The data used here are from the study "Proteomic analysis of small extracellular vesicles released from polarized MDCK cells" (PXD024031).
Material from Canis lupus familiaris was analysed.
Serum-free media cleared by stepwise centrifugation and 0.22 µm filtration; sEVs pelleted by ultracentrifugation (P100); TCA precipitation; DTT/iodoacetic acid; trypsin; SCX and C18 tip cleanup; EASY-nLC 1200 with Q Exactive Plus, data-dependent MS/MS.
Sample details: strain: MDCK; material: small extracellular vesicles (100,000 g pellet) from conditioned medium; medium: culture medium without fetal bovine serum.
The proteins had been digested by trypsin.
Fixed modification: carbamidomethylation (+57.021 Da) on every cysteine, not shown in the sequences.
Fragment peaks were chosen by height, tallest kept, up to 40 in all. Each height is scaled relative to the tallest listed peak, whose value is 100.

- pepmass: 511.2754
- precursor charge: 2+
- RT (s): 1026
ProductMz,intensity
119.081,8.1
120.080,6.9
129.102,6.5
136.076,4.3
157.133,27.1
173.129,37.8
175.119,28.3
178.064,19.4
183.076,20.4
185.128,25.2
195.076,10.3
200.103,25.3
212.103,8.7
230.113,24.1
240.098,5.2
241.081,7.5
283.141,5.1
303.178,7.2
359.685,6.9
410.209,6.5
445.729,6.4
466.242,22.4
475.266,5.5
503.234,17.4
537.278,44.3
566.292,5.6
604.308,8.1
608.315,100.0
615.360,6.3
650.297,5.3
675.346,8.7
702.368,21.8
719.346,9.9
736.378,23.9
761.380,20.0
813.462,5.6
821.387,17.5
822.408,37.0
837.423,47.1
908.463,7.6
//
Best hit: LATQAAYQR (99%)
Modified residues: none
Chemical formula: C44H72N14O14
Calculated monoisotopic mass: 1020.5352 Da
Precursor error: +1.0 ppm
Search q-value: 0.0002
Order not shown by the fragments: none
Explained peaks:
y1 175.119
y2 303.178
y3 466.242
y4 537.278
y5 608.315
y6 736.378
y7 837.423
y8 908.463
b2 185.128
y6-NH3 719.346
y7-H2O²⁺ 410.209
y8-H2O²⁺ 445.729
a2 157.133
internal-QA 200.103
internal-TQ-H2O 212.103
internal-TQ 230.113
Y immonium 136.076